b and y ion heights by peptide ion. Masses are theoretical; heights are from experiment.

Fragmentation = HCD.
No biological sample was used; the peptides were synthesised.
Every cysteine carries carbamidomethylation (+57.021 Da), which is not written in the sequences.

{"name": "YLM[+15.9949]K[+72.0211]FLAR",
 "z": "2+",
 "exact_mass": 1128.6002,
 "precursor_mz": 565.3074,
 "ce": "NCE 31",
 "msms": [[175.12, 100.0, "y1"], [246.16, 29.1, "y2"], [277.15, 29.6, "b2"], [353.72, 1.7, "y5 2+"], [359.24, 30.2, "y3"], [424.19, 18.9, "b3"], [427.23, 24.3, "y6 2+"], [483.78, 36.0, "y7 2+"], [506.31, 40.6, "y4"], [624.31, 2.3, "b4"], [706.42, 84.0, "y5"], [853.46, 56.8, "y6"], [884.46, 0.8, "b6"], [966.54, 8.1, "y7"]]}

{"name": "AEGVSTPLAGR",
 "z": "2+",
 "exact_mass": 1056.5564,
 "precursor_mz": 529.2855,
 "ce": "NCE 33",
 "msms": [[175.12, 24.7, "y1"], [201.09, 32.9, "b2"], [232.14, 3.4, "y2"], [257.16, 5.2, "y5 2+"], [258.11, 36.8, "b3"], [303.18, 4.6, "y3"], [307.68, 1.2, "y6 2+"], [357.18, 5.4, "b4"], [400.73, 0.6, "y8 2+"], [416.26, 2.1, "y4"], [444.21, 0.7, "b5"], [513.31, 47.1, "y5"], [545.26, 0.7, "b6"], [614.36, 15.3, "y6"], [701.39, 100.0, "y7"], [800.46, 9.0, "y8"], [857.48, 56.5, "y9"], [986.53, 0.7, "y10"]]}

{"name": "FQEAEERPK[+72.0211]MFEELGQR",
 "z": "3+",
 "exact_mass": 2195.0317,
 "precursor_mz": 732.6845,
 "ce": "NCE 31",
 "msms": [[175.12, 7.1, "y1"], [276.13, 41.5, "b2"], [301.67, 0.2, "y5 2+"], [303.18, 1.4, "y2"], [360.20, 5.6, "y3"], [366.19, 0.3, "y6 2+"], [405.18, 8.2, "b3"], [439.72, 0.3, "y7 2+"], [445.70, 0.4, "b7 2+"], [473.28, 8.1, "y4"], [476.21, 0.8, "b4"], [505.24, 0.2, "y8 2+"], [594.29, 0.7, "b9 2+"], [602.33, 7.5, "y5"], [605.26, 0.5, "b5"], [653.83, 1.8, "y10 2+"], [659.81, 0.4, "b10 2+"], [731.37, 5.2, "y6"], [731.88, 6.7, "y11 2+"], [734.30, 0.1, "b6"], [796.40, 21.2, "y12 2+"], [860.92, 14.8, "y13 2+"], [862.39, 0.2, "b13 2+"], [878.44, 5.6, "y7"], [890.40, 0.7, "b7"], [896.44, 45.3, "y14 2+"], [960.96, 100.0, "y15 2+"], [1009.48, 2.4, "y8"], [1024.99, 9.0, "y16 2+"], [1187.57, 0.3, "b9"], [1209.59, 0.5, "y9"], [1306.65, 3.5, "y10"], [1318.61, 0.6, "b10"], [1465.68, 0.1, "b11"], [1893.87, 0.1, "b15"]]}

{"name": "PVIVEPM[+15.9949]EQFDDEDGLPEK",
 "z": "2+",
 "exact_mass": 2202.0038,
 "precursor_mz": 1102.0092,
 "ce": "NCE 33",
 "msms": [[147.11, 17.5, "y1"], [197.13, 100.0, "b2"], [276.16, 8.6, "y2"], [310.21, 70.1, "b3"], [373.21, 64.1, "y3"], [409.28, 26.4, "b4"], [538.32, 9.1, "b5"], [833.35, 18.0, "y14 2+"], [1017.44, 12.0, "y9"], [1164.51, 9.2, "y10"], [1665.69, 17.7, "y14"]]}

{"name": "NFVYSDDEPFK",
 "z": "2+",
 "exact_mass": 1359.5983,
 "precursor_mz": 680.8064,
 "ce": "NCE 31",
 "msms": [[147.11, 55.1, "y1"], [262.12, 100.0, "b2"], [294.18, 7.9, "y2"], [361.19, 52.3, "b3"], [391.23, 94.8, "y3"], [419.18, 0.5, "y7 2+"], [520.28, 20.7, "y4"], [635.30, 20.6, "y5"], [750.33, 18.2, "y6"], [837.36, 38.0, "y7"], [841.34, 4.4, "b7"], [1000.43, 91.1, "y8"], [1067.43, 2.2, "b9"], [1099.49, 54.2, "y9"], [1214.50, 3.8, "b10"]]}

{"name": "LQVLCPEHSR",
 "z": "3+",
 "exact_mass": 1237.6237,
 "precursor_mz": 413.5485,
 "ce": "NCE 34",
 "msms": [[175.12, 27.4, "y1"], [200.11, 0.8, "y3 2+"], [242.15, 17.7, "b2"], [262.15, 9.8, "y2"], [313.16, 17.0, "y5 2+"], [341.22, 5.1, "b3"], [393.17, 16.1, "y6 2+"], [399.21, 26.3, "y3"], [449.71, 0.8, "y7 2+"], [528.25, 10.3, "y4"], [625.31, 100.0, "y5"], [711.39, 3.6, "b6"], [785.34, 35.5, "y6"], [898.42, 18.7, "y7"], [997.49, 1.0, "y8"]]}

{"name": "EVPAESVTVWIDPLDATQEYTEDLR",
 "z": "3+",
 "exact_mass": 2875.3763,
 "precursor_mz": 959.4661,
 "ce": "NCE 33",
 "msms": [[175.12, 23.3, "y1"], [229.12, 21.0, "b2"], [288.20, 100.0, "y2"], [326.17, 59.6, "b3"], [397.21, 23.3, "b4"], [403.23, 17.7, "y3"], [526.25, 6.1, "b5"], [532.27, 14.7, "y4"], [613.28, 8.7, "b6"], [613.29, 8.7, "y10 2+"], [633.32, 28.8, "y5"], [712.35, 7.5, "b7"], [775.87, 15.5, "y13 2+"], [796.38, 61.2, "y6"], [813.40, 11.4, "b8"], [833.38, 3.1, "y14 2+"], [912.47, 12.2, "b9"], [925.43, 48.5, "y7"], [1053.48, 47.9, "y8"], [1098.55, 17.8, "b10"], [1154.53, 53.9, "y9"], [1211.63, 4.6, "b11"], [1225.57, 52.2, "y10"], [1340.60, 56.5, "y11"], [1453.68, 8.3, "y12"], [1550.73, 51.9, "y13"], [1665.76, 22.1, "y14"], [1778.84, 2.9, "y15"]]}

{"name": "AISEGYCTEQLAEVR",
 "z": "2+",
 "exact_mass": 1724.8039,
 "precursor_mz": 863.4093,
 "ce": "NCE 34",
 "msms": [[175.12, 100.0, "y1"], [185.13, 20.9, "b2"], [272.16, 8.0, "b3"], [274.19, 8.1, "y2"], [403.23, 13.9, "y3"], [474.27, 62.5, "y4"], [1325.62, 11.6, "y11"]]}

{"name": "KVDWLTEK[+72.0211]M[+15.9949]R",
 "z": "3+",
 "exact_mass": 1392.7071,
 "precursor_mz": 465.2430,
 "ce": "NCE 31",
 "msms": [[175.12, 100.0, "y1"], [228.17, 9.0, "b2"], [261.64, 1.8, "y3 2+"], [265.14, 4.8, "b4 2+"], [322.15, 15.3, "y2"], [343.20, 15.1, "b3"], [376.68, 18.2, "y5 2+"], [433.23, 9.1, "y6 2+"], [522.27, 60.5, "y3"], [529.28, 35.7, "b4"], [610.30, 2.2, "b9 2+"], [633.31, 5.5, "y9 2+"], [642.36, 19.5, "b5"], [651.31, 41.0, "y4"], [743.41, 3.6, "b6"], [752.36, 32.0, "y5"], [872.45, 6.0, "b7"], [1072.57, 2.9, "b8"]]}

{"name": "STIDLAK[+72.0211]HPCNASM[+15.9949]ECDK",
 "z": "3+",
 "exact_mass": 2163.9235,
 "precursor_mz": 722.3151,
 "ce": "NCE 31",
 "msms": [[147.11, 25.7, "y1"], [189.09, 100.0, "b2"], [262.14, 15.7, "y2"], [401.22, 79.8, "b7 2+"], [417.20, 33.4, "b4"], [422.17, 1.0, "y3"], [601.32, 1.4, "b6"], [872.39, 3.9, "b15 2+"], [932.39, 36.4, "y15 2+"], [1009.92, 3.8, "b17 2+"], [1195.58, 1.2, "b10"]]}

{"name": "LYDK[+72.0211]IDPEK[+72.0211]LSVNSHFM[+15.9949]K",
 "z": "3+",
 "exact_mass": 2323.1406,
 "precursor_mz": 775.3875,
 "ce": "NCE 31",
 "msms": [[147.11, 31.2, "y1"], [277.15, 28.9, "b2"], [294.15, 31.9, "y2"], [392.18, 28.6, "b3"], [441.22, 28.1, "y3"], [539.77, 4.3, "y9 2+"], [578.28, 3.3, "y4"], [592.30, 21.9, "b4"], [639.83, 8.7, "y10 2+"], [665.31, 5.7, "y5"], [704.35, 9.4, "y11 2+"], [705.38, 30.2, "b5"], [723.87, 1.0, "b11 2+"], [752.88, 100.0, "y12 2+"], [779.35, 29.5, "y6"], [810.39, 12.6, "y13 2+"], [820.41, 14.9, "b6"], [866.93, 12.8, "y14 2+"], [878.42, 11.7, "y7"], [942.47, 17.0, "b15 2+"], [1046.50, 21.5, "b8"], [1078.54, 28.1, "y9"], [1089.52, 6.2, "b17 2+"], [1246.62, 1.5, "b9"], [1407.69, 3.1, "y11"], [1504.75, 11.3, "y12"], [1619.77, 4.9, "y13"]]}

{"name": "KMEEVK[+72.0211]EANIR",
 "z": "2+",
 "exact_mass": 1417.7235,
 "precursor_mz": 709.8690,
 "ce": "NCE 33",
 "msms": [[175.12, 22.9, "y1"], [260.14, 11.6, "b2"], [288.20, 5.0, "y2"], [389.19, 11.5, "b3"], [401.72, 2.7, "y6 2+"], [402.25, 8.2, "y3"], [473.28, 26.8, "y4"], [518.23, 5.2, "b4"], [602.33, 36.1, "y5"], [617.30, 8.8, "b5"], [802.44, 63.4, "y6"], [817.41, 2.5, "b6"], [901.51, 47.2, "y7"], [946.46, 2.3, "b7"], [1017.49, 2.8, "b8"], [1030.55, 48.4, "y8"], [1131.54, 4.9, "b9"], [1159.60, 100.0, "y9"], [1290.64, 80.1, "y10"]]}